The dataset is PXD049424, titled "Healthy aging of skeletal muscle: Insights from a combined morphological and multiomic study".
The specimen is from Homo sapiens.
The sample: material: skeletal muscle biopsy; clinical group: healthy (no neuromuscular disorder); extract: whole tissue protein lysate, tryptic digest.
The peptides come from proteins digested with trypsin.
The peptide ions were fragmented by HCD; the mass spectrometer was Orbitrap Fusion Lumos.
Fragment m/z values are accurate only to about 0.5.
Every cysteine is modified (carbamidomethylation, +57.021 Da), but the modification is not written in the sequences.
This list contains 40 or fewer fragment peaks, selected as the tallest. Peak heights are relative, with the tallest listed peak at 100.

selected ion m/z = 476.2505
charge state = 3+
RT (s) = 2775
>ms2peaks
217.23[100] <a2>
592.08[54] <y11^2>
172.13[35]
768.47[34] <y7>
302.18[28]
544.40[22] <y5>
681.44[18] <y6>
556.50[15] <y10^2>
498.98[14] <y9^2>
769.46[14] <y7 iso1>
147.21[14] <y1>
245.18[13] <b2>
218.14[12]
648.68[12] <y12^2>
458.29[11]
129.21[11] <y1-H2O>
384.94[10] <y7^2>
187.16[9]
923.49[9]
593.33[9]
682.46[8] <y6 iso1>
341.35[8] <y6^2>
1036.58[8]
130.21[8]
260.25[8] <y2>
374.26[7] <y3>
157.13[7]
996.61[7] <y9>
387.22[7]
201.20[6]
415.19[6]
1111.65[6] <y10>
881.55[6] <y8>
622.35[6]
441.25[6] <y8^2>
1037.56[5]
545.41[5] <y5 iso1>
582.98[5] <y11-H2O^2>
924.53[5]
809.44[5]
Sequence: MIADDISHGLNLK
Confidence in the match: confident, 99%
Modified residues: none
Elemental formula: C61H103N17O20S
Calculated monoisotopic mass: 1425.7286 Da
Mass error: +0.7 ppm
Matched intensity: 69%
Backbone bonds with an ion: 11 of 12
Protein's organism: Homo sapiens
Neutral mass: 1425.730 Da
Cleavage: one end was not made by the enzyme